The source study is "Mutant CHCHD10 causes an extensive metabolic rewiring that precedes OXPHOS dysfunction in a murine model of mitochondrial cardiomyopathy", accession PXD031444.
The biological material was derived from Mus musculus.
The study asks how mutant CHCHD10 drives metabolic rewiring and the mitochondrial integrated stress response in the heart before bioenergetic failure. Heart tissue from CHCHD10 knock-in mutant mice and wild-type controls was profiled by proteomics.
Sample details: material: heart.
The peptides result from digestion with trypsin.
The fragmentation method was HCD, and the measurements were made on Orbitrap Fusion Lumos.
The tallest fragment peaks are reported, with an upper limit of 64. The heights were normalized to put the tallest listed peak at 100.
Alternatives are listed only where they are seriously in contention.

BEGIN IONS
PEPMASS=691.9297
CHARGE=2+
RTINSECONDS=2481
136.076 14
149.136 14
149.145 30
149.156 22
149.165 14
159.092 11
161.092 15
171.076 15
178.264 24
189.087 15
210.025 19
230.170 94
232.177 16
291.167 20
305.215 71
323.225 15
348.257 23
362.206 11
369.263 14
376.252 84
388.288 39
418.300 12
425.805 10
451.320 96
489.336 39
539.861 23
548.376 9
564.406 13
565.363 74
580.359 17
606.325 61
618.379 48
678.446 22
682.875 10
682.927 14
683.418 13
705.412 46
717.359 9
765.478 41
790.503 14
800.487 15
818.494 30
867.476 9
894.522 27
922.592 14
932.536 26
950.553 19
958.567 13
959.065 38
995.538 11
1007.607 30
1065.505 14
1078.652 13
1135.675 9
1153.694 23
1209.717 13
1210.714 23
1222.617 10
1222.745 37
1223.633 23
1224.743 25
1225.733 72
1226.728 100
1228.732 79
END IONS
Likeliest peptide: (+304.21)-AIESINK(+304.21) (tentative, 50%) or (+304.21)-ALESLNK(+304.21) (tentative, 50%)
Mass alone cannot separate the I and L versions.
Peaks accounted for, assuming the first:
451.320	y(1)
565.363	y(2)
678.446	y(3)
765.478	y(4)
894.522	y(5)
1007.607	y(6)
376.252	b(1)
489.336	b(2)
618.379	b(3)
705.412	b(4)
818.494	b(5)
932.536	b(6)
800.487	b(5)-H2O
348.257	a(1)
790.503	a(5)
682.927	precursor-H2O++
683.418	precursor-NH3++
305.215	intact tag